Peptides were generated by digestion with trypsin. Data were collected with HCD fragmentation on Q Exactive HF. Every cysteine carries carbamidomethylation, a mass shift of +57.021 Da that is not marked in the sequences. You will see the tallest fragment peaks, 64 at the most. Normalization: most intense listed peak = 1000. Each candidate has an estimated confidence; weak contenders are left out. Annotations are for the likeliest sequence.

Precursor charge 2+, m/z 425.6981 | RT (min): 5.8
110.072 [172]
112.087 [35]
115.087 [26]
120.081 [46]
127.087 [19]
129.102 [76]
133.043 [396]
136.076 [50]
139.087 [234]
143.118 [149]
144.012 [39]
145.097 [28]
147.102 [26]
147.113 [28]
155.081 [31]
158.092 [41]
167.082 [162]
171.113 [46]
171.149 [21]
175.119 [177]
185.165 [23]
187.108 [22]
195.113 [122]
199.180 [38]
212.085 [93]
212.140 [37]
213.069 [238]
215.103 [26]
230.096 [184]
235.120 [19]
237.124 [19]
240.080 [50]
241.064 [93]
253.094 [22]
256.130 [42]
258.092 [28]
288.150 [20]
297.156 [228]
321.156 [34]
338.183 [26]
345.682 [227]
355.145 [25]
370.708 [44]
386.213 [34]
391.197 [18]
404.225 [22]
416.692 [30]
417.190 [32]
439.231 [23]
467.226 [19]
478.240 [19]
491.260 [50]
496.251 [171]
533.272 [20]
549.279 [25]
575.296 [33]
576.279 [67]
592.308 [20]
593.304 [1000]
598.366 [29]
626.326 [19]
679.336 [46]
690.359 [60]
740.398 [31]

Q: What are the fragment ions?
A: y1 (175.119), y2 (338.183), y3 (439.231), y4 (496.251), y5 (593.304), y5^2+ (297.156), y6 (690.359), y6^2+ (345.682), b2 (258.092), b3 (355.145), y1-NH3 (158.092), y2-NH3 (321.156), y4-H2O (478.240), y5-H2O (575.296), y5-NH3 (576.279), y5-H2O^2+ (288.150), b2-H2O (240.080), a1 (133.043), a2 (230.096), p-H2O^2+ (416.692), internal PG-CO (127.087), internal PG (155.081), internal PP (195.113), internal PGT (256.130), imm R-NH3 (112.087), imm Y (136.076), p-H2O^2+ isotope (417.190)

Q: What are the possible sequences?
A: CPPGTYR
Chance of being right: 99%